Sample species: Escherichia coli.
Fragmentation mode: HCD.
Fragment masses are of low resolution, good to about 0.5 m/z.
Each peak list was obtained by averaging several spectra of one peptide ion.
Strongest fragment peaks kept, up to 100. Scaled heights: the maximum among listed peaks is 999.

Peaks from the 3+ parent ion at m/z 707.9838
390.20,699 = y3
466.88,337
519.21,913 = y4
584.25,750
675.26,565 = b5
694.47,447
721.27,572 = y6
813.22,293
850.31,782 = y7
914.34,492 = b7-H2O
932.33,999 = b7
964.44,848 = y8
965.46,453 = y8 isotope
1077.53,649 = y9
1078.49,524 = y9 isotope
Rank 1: IQSWC[Carbamidomethyl]EQILNEMAEHYA
Posterior probability: 99%
Mods: carbamidomethylation on C5
Elemental formula: C92H136N24O30S2
Intensity explained: 80%
Bonds covered: 8 of 16
Protein match: Flavodoxin 2 (fldB, P0ABY4)